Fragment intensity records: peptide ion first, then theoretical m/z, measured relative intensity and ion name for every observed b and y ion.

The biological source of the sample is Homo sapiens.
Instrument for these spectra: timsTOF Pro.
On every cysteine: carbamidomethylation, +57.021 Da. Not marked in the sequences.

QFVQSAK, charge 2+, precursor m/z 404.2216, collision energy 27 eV
Mz 305.18 Int 74 y3 | Mz 375.20 Int 94 b3 | Mz 433.24 Int 57 y4 | Mz 532.31 Int 100 y5 | Mz 590.29 Int 78 b5 |
Mz 661.33 Int 80 b6 | Mz 679.38 Int 25 y6

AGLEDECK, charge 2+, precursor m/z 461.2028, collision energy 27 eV
Mz 307.14 Int 32 y2 | Mz 436.19 Int 24 y3 | Mz 551.21 Int 27 y4 | Mz 680.26 Int 100 y5 | Mz 793.34 Int 24 y6 |
Mz 850.36 Int 27 y7

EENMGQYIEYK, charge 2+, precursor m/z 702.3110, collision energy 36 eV
Mz 310.18 Int 40 y2 | Mz 373.14 Int 100 b3 | Mz 439.22 Int 93 y3 | Mz 552.30 Int 90 y4 | Mz 561.20 Int 75 b5 |
Mz 689.26 Int 75 b6 | Mz 715.37 Int 51 y5 | Mz 843.42 Int 66 y6 | Mz 852.32 Int 73 b7 | Mz 900.45 Int 98 y7 |
Mz 965.40 Int 97 b8 | Mz 1031.49 Int 66 y8 | Mz 1145.53 Int 57 y9 | Mz 1257.51 Int 39 b10

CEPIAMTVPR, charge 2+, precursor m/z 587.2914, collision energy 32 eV
Mz 272.17 Int 41 y2 | Mz 290.08 Int 64 b2 | Mz 387.13 Int 11 b3 | Mz 472.29 Int 36 y4 | Mz 603.33 Int 59 y5 |
Mz 674.37 Int 87 y6 | Mz 787.45 Int 20 y7 | Mz 884.50 Int 100 y8 | Mz 1013.54 Int 15 y9

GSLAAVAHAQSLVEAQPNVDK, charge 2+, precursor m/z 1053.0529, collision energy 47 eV
Mz 329.18 Int 53 b4 | Mz 400.22 Int 100 b5 | Mz 475.25 Int 51 y4 | Mz 570.32 Int 48 b7 | Mz 572.30 Int 52 y5 |
Mz 700.36 Int 90 y6 | Mz 707.38 Int 50 b8 | Mz 771.40 Int 61 y7 | Mz 900.44 Int 50 y8 | Mz 906.48 Int 44 b10 |
Mz 993.51 Int 24 b11 | Mz 1106.60 Int 39 b12 | Mz 1205.66 Int 29 b13 | Mz 1327.69 Int 41 y12 | Mz 1533.80 Int 33 b16 |
Mz 1535.78 Int 49 y14

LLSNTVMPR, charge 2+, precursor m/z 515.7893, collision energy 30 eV
Mz 272.17 Int 36 y2 | Mz 403.21 Int 13 y3 | Mz 502.28 Int 22 y4 | Mz 529.30 Int 17 b5 | Mz 603.33 Int 35 y5 |
Mz 628.37 Int 11 b6 | Mz 717.37 Int 27 y6 | Mz 759.41 Int 18 b7 | Mz 804.40 Int 100 y7 | Mz 917.49 Int 23 y8

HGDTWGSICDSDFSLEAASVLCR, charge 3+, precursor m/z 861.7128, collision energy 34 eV
Mz 335.15 Int 70 y2 | Mz 411.16 Int 76 b4 | Mz 448.23 Int 56 y3 | Mz 547.30 Int 62 y4 | Mz 565.22 Int 64 b10^2+ |
Mz 597.24 Int 81 b5 | Mz 634.33 Int 29 y5 | Mz 654.26 Int 78 b6 | Mz 705.37 Int 56 y6 | Mz 739.79 Int 100 b13^2+ |
Mz 741.30 Int 49 b7 | Mz 776.41 Int 53 y7 | Mz 854.38 Int 69 b8 | Mz 904.37 Int 67 b16^2+ | Mz 905.45 Int 37 y8 |
Mz 1014.41 Int 42 b9 | Mz 1018.53 Int 64 y9 | Mz 1068.45 Int 40 b20^2+ | Mz 1105.57 Int 63 y10 | Mz 1129.44 Int 75 b10 |
Mz 1216.47 Int 36 b11 | Mz 1223.54 Int 35 y22^2+ | Mz 1331.50 Int 55 b12 | Mz 1565.60 Int 70 b14

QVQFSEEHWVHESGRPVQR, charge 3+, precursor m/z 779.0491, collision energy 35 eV
Mz 400.23 Int 87 y7^2+ | Mz 464.75 Int 60 y8^2+ | Mz 499.30 Int 71 y4 | Mz 533.28 Int 5 y9^2+ | Mz 582.82 Int 51 y10^2+ |
Mz 675.85 Int 74 y11^2+ | Mz 719.34 Int 100 b6 | Mz 744.38 Int 52 y12^2+ | Mz 808.91 Int 59 y13^2+ | Mz 873.43 Int 15 y14^2+ |
Mz 916.94 Int 44 y15^2+ | Mz 967.45 Int 36 b16^2+ | Mz 985.44 Int 25 b8 | Mz 990.48 Int 74 y16^2+ | Mz 1054.51 Int 76 y17^2+

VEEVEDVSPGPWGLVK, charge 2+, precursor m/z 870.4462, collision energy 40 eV
Mz 246.18 Int 88 y2 | Mz 586.27 Int 99 b5 | Mz 701.30 Int 66 b6 | Mz 756.44 Int 22 y7 | Mz 853.49 Int 100 y8 |
Mz 887.40 Int 98 b8 | Mz 940.53 Int 62 y9 | Mz 1039.59 Int 67 y10 | Mz 1154.62 Int 54 y11